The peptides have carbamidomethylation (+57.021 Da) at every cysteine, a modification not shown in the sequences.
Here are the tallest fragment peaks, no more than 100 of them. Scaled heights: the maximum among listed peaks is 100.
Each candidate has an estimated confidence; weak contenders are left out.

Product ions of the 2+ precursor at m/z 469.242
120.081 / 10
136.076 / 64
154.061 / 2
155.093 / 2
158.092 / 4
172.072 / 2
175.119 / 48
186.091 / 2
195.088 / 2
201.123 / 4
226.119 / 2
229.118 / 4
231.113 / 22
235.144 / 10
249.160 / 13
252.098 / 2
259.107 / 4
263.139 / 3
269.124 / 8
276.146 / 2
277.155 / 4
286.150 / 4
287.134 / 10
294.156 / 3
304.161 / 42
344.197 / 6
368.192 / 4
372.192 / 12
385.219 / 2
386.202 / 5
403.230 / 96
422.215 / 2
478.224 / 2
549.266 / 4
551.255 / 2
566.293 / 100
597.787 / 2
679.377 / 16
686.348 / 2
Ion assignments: 566.293 -> y4, 403.230 -> y3, 136.076 -> imm(Y), 175.119 -> y1, 304.161 -> y2, 231.113 -> a2, 679.377 -> y5, 249.160 -> internal LY-28, 372.192 -> b3, 120.081 -> imm(F), 235.144 -> internal YV-28, 287.134 -> y2-17, 344.197 -> a3, 386.202 -> y3-17, 549.266 -> y4-17, 229.118 -> internal VE, 259.107 -> b2, 277.155 -> internal LY, 286.150 -> y2-18, 201.123 -> internal VE-28, 158.092 -> y1-17, 263.139 -> internal YV, 385.219 -> y3-18
Best match: [-17.0265]-QFLYVER
Conf.: 99%
Lower-ranked matches: none found
Molecular formula: C45H64N10O12; Protein: Uncharacterized protein Rv0647c (Rv0647c, P9WQI1); Residues: 444-450; Precursor neutral mass: 936.469 Da; Residues the ladder does not order: Q1-F2

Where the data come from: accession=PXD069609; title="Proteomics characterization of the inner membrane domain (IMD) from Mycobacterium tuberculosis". The sample was taken from Mycobacterium tuberculosis TBR27. Conditions of this sample: material: inner membrane domain fraction; medium: Middlebrook 7H9 with OADC. Digestion enzyme: trypsin. Tandem mass spectra were obtained on Q Exactive.